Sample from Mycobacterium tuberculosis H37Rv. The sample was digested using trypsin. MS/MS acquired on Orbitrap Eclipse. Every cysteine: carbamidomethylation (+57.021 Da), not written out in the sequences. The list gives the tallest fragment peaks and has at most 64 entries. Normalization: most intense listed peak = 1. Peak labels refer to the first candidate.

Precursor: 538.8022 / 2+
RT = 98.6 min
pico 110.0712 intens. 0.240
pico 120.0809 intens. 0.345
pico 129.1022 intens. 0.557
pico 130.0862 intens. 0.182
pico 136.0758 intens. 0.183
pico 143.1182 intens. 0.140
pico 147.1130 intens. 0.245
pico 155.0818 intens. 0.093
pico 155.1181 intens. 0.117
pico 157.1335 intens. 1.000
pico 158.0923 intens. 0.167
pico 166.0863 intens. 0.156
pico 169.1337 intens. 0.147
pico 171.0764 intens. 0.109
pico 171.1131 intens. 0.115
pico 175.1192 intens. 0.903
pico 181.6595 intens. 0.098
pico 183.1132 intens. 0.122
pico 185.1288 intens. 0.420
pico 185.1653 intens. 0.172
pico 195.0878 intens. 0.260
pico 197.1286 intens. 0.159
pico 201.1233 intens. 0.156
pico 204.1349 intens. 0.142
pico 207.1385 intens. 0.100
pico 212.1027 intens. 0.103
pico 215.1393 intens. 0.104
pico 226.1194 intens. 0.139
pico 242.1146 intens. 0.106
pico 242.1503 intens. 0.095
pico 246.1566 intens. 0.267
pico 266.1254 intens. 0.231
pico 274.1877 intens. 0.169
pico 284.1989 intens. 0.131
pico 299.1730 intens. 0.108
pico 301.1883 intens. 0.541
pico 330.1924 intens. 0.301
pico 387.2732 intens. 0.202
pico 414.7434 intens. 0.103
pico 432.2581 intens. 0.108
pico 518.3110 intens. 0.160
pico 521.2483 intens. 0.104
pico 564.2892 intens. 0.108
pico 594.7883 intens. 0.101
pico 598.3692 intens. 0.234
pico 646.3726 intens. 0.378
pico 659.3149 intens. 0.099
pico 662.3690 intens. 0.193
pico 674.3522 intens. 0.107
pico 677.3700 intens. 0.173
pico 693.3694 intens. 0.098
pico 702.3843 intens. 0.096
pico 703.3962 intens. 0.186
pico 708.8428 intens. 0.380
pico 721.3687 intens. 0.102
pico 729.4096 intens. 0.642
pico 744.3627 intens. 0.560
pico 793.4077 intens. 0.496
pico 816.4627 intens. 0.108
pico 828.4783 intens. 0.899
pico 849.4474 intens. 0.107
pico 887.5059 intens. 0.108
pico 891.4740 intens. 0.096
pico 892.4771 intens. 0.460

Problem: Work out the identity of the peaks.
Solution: {"a2": 157.13, "y1": 175.12, "y7-CH4SO": 828.48, "y6-CH4SO": 729.41, "y6": 793.41, "y7": 892.48, "b2": 185.13, "y5": 646.37, "y3": 387.27, "y2": 274.19, "y1-NH3": 158.09, "y4": 518.31, "b3": 284.20}

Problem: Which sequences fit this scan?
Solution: {"AIVM[Oxidation]QMLVR": "probable"}

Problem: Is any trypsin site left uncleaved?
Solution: None present.